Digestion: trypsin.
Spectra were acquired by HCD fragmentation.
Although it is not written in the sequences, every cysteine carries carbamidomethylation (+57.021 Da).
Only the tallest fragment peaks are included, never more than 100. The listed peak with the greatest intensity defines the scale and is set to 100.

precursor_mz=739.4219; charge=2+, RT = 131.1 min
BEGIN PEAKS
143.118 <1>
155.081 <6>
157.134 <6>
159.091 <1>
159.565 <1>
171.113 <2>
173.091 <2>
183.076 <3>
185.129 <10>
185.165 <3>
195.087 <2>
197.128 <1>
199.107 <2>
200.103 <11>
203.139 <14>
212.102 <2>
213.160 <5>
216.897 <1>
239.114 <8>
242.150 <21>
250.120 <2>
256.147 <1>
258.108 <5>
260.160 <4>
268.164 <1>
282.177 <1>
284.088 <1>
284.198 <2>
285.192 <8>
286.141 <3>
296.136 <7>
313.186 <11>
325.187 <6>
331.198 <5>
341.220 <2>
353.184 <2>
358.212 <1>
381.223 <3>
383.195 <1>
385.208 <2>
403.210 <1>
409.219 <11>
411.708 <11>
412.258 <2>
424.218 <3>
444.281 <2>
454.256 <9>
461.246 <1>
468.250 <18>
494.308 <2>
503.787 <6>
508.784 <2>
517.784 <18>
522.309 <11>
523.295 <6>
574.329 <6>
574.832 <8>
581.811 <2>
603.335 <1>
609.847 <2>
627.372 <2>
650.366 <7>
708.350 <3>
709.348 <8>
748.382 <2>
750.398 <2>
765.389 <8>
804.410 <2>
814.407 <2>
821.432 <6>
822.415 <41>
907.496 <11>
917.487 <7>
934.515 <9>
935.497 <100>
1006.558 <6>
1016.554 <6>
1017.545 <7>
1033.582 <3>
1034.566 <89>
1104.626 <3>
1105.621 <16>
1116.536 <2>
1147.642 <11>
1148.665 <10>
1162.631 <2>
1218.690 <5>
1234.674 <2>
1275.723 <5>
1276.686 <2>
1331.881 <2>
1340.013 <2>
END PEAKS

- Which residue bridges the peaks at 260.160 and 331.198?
  For a gap of 71.038, the match is alanine (A), with residue mass 71.037.

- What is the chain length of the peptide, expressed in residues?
  Number of residues: 15.

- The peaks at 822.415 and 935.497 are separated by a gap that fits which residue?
  That is a gap of 113.082, so it matches leucine or isoleucine (L/I) (residue mass 113.084).

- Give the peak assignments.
  935.497 (b(9)); 1034.566 (b(10)); 822.415 (b(8)); 242.150 (y(3)-H2O); 517.784 (b(10)^2); 468.250 (b(9)^2); 203.139 (y(2)); 313.186 (y(4)-H2O); 200.103 (internal-AGA); 522.309 (b(5)); 907.496 (a(9)); 409.219 (b(4)); 1147.642 (b(11)); 411.708 (b(8)^2); 185.129 (y(2)-H2O); 574.832 (b(11)^2 M+1); 239.114 (b(2)); 765.389 (b(7)); 650.366 (b(6)); 917.487 (b(9)-H2O); 296.136 (b(3)); 1017.545 (b(10)-NH3); 1016.554 (b(10)-H2O); 574.329 (b(11)^2); 1218.690 (b(12)); 1275.723 (b(13)); 331.198 (y(4)); 213.160 (internal-LV); 260.160 (y(3)); 381.223 (a(4)); 286.141 (internal-DGL); 185.165 (internal-LV-CO); 341.220 (internal-VLAG); 195.087 (internal-HG); 284.198 (internal-GLI); 508.784 (b(10)-H2O^2); 444.281 (y(5)); 494.308 (a(5)); 412.258 (internal-GLIQ); 804.410 (b(8)-H2O); 609.847 (b(12)^2); 171.113 (internal-GL); 385.208 (internal-DGLV); 143.118 (internal-GL-CO); 383.195 (b(7)^2)

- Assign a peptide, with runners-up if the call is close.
  THGLIQDGLVLAGAL - high
Likely interfering peptide: EAGLAVIIWSYPR [z=2] - 258.108 (b(3)); 708.350 (y(5)); 821.432 (y(6)); 934.515 (y(7)); 1033.582 (y(8)); 1104.626 (y(9))